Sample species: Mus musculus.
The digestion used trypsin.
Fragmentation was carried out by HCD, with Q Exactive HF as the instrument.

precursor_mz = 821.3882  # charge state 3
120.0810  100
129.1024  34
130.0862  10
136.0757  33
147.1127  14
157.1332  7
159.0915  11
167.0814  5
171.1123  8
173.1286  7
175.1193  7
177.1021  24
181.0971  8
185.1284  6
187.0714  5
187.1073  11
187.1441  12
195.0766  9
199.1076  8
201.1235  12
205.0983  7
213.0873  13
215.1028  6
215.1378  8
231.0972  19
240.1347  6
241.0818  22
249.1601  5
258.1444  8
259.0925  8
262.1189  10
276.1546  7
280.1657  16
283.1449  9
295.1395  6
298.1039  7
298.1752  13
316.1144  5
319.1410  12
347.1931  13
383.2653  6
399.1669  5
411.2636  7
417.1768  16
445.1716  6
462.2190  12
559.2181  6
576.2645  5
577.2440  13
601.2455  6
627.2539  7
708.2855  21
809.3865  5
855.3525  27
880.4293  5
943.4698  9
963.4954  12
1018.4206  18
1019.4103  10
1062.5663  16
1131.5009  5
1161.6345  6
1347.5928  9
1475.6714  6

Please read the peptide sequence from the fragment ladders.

The neutral mass calculated from the precursor m/z 821.3882 and charge 3+ is 2461.143 Da.

Starting from water plus a proton (19.018), the y series reads from the C-terminus:
y1 147.1127: +128.0949 = K
y2 276.1546: +129.0419 = E
y3 347.1931: +71.0385 = A
y4 462.2190: +115.0259 = D
y5 577.2440: +115.0250 = D
y6 708.2855: +131.0415 = M
y7 855.3525: +147.0670 = F
y8 1018.4206: +163.0681 = Y
y9 1131.5009: +113.0803 = L/I
y11 1347.5928: +216.0919 = a gap that may be C + L/I, or D + T, or E + S (this step gives no order)
y12 1475.6714: +128.0786 = K
From the end of the y ladder to the whole peptide (MH+): 986.48 = a stretch of undetermined residues

We read the b series from the N-terminus, starting from a proton (1.007):
b2 259.0925: +258.0852 = possibly E + E
b3 316.1144: +57.0219 = G

b 316.1144 plus y 1475.6714 differs from the neutral mass plus two protons by 671.37 = a stretch of undetermined residues

Reading, N- to C-terminus: {258.0852}G{671.37}K{216.0919}LYFMDDAEK (unresolved stretches are given as masses). Leu and Ile weigh the same, so both are written L.

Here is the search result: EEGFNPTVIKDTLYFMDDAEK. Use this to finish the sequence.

EE weighs 258.085, for the gap of 258.0852.
FNPTVI weighs 671.364, for the gap of 671.37.
DT weighs 216.075, for the gap of 216.0919.
Peptide mass: 2461.136 Da (calculated).

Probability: 99%
Assigned peaks:
- 120.08: imm. F
- 129.10: y1-H2O
- 130.09: y1-NH3
- 136.08: imm. Y
- 147.11: y1
- 171.11: int(PT-CO)
- 173.13: int(TV-CO)
- 177.10: int(GF-CO)
- 181.10: int(PT-H2O)
- 187.07: int(EG)
- 187.14: int(TL-CO)
- 199.11: int(PT)
- 201.12: int(TV)
- 205.10: int(GF)
- 215.14: int(TL)
- 231.10: a2
- 241.08: b2-H2O
- 258.14: y2-H2O
- 259.09: b2
- 262.12: int(FN)
- 276.15: y2
- 280.17: int(PTV-H2O)
- 298.10: b3-H2O
- 298.18: int(PTV)
- 316.11: b3
- 319.14: int(GFN)
- 347.19: y3
- 445.17: b4-H2O
- 462.22: y4
- 559.22: b5-H2O
- 577.24: y5
- 708.29: y6
- 855.35: y7
- 1018.42: y8
- 1131.50: y9
- 1347.59: y11
- 1475.67: y12